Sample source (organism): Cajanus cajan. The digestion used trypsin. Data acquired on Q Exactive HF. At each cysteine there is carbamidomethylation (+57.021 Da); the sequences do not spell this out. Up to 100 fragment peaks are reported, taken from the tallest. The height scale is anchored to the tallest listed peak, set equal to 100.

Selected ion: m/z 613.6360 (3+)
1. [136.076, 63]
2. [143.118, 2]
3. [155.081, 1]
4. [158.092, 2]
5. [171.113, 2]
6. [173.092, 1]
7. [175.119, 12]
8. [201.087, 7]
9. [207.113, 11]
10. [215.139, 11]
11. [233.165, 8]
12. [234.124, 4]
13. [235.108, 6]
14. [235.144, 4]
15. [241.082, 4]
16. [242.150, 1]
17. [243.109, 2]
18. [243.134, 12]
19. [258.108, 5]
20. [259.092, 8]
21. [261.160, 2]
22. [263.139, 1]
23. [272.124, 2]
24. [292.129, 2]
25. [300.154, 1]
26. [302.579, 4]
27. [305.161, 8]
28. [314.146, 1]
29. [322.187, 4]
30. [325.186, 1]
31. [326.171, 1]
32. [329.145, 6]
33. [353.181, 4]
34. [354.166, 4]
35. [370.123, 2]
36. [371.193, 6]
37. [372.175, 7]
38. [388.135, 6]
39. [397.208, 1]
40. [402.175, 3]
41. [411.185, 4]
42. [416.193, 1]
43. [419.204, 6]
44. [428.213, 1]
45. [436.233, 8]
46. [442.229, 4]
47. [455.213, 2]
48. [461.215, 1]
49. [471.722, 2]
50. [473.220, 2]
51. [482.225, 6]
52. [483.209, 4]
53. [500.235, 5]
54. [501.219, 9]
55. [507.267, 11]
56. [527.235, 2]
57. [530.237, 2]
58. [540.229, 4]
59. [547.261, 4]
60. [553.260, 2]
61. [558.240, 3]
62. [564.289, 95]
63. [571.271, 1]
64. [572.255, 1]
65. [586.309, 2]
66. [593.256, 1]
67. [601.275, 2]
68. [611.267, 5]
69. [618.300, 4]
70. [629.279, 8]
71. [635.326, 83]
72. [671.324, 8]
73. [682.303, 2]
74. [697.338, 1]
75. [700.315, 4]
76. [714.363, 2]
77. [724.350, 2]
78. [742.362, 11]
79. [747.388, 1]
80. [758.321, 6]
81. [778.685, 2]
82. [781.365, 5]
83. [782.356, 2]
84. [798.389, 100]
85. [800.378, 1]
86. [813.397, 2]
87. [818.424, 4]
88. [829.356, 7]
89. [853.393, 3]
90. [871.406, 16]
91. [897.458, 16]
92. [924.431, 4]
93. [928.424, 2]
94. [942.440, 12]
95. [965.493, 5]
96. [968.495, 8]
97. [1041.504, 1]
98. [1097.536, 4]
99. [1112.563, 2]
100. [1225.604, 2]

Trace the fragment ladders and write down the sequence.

The precursor, m/z 613.6360 with charge state 3+, has neutral mass 1837.886 Da.

y ions in order from the C-terminus, measured from water plus a proton (19.018):
y1 175.119: +156.101 = R
y2 322.187: +147.068 = F
y3 436.233: +114.046 = N
y4 507.267: +71.034 = A
y5 564.289: +57.022 = G
y6 635.326: +71.037 = A
y7 798.389: +163.063 = Y
y8 897.458: +99.069 = V
y9 968.495: +71.037 = A
y10 1097.536: +129.041 = E
y 1225.604: +128.068 = tentatively Q, or A + G, order unknown
Gap between the last y ion and the whole peptide (MH+): 613.29 = an open gap

b series, reading in from the N-terminus, initial value a proton (1.007):
b2 243.134: +242.127 = tentatively E + L/I, or K + N, order unknown
b3 372.175: +129.041 = E
b4 501.219: +129.044 = E
b6 671.324: +170.105 = tentatively A + V, or G + L/I, order unknown
b7 742.362: +71.038 = A
b8 871.406: +129.044 = E
b9 942.440: +71.034 = A
b10 1041.504: +99.064 = V

Given the precursor mass, the b ion at 501.219 and the y ion at 1225.604 break bonds that are 113.08 apart: L/I
Given the precursor mass, the b ion at 671.324 and the y ion at 1225.604 break bonds that are 57.03 apart: G

That gives [242.127 Da]EELGAEAVYAGANFR; these steps do not settle the rest. Each L may be isoleucine.

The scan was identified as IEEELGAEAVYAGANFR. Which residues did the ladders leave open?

The gap of 242.127 is IE, calculated 242.127.
The whole peptide comes to 1837.885 Da, against 1837.886 measured.

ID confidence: almost certain
Explained peaks: {"immonium Y": 136.076, "LG-CO internal": 143.118, "y1-NH3+": 158.092, "LG internal": 171.113, "AE-CO internal": 173.092, "y1+": 175.119, "AE internal": 201.087, "YA-CO internal": 207.113, "a2+": 215.139, "YA internal": 235.108, "VY-CO internal": 235.144, "EE-H2O internal": 241.082, "LGA internal": 242.150, "GAN internal": 243.109, "b2+": 243.134, "GAE internal": 258.108, "EE internal": 259.092, "VY internal": 263.139, "AEA internal": 272.124, "YAG internal": 292.129, "ELG internal": 300.154, "y2-NH3+": 305.161, "AGAN internal": 314.146, "y2+": 322.187, "GAEA internal": 329.145, "b3-H2O+": 354.166, "EEE-H2O internal": 370.123, "ELGA internal": 371.193, "b3+": 372.175, "EEE internal": 388.135, "y3-NH3+": 419.204, "y3+": 436.233, "b4-H2O+": 483.209, "b4+": 501.219, "y4+": 507.267, "y5-NH3+": 547.261, "y5+": 564.289, "y6-NH3+": 618.300, "y6+": 635.326, "b6+": 671.324, "a7+": 714.363, "b7-H2O+": 724.350, "b7+": 742.362, "y7-NH3+": 781.365, "y7+": 798.389, "b8-H2O+": 853.393, "b8+": 871.406, "y8+": 897.458, "b9-H2O+": 924.431, "b9+": 942.440, "y9+": 968.495, "b10+": 1041.504, "y10+": 1097.536, "y12+": 1225.604}
Probable second peptide in the scan: LFFAQTLEEK, charge 2, m/z 613.33; its peaks: b2+ 261.160, y6+ 747.388, y7+ 818.424, y8+ 965.493, y9+ 1112.563